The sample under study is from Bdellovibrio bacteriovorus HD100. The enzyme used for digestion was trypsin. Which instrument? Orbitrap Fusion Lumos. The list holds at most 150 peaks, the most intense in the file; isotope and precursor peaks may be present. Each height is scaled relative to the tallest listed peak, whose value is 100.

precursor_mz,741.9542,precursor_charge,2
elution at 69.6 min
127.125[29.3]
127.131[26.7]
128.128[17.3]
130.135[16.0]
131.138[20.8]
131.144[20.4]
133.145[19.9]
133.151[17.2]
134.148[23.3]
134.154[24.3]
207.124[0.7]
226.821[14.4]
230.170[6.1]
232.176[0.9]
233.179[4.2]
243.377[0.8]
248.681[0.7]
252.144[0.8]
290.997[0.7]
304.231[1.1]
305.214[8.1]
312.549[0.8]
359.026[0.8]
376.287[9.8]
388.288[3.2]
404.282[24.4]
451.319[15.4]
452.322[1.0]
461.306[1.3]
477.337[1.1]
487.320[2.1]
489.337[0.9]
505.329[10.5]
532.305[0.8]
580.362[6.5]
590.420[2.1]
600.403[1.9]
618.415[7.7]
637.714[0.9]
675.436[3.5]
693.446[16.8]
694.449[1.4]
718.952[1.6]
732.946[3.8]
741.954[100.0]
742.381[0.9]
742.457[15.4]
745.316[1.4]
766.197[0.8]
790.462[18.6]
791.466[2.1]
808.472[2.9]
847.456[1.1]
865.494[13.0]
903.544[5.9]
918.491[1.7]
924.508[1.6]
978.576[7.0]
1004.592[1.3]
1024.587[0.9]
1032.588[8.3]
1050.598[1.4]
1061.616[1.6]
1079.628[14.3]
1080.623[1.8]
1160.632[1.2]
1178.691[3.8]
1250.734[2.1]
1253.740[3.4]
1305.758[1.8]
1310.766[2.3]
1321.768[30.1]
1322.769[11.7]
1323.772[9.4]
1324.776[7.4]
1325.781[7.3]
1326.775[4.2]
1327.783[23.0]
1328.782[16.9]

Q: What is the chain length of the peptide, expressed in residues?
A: The peptide has 8 residues.

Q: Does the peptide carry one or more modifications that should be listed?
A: Yes, list a TMTpro tag on the N-terminus and a TMTpro tag on K8.

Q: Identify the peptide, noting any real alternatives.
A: [+304.2071]-VTLGDLEK[+304.2071]
Probability correct: 99%

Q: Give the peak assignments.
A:
ion	m/z
parent++	741.954
tag reporter	127.125
tag reporter	127.131
b_1	404.282
tag reporter	134.154
tag reporter	134.148
tag reporter	131.138
tag reporter	131.144
tag reporter	133.145
b_5	790.462
tag reporter	128.128
tag reporter	133.151
y_3	693.446
tag reporter	130.135
parent++ 13C	742.457
y_1	451.319
y_7	1079.628
y_5	865.494
b_2	505.329
a_1	376.287
b_7	1032.588
intact tag	305.214
b_3	618.415
y_6	978.576
y_2	580.362
b_6	903.544
parent-H2O++	732.946
b_4	675.436
y_4	808.472
b_2-H2O	487.320
a_3	590.420
b_5 13C	791.466
b_3-H2O	600.403
y_7 13C	1080.623
y_7-H2O	1061.616
y_3 13C	694.449
a_7	1004.592
a_2	477.337
y_1 13C	452.322

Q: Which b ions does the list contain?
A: b1, b2, b3, b4, b5, b6 and b7.

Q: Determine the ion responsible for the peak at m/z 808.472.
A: The peak at m/z 808.472 is y_4: the last 4 residues (DLEK), charge 1+.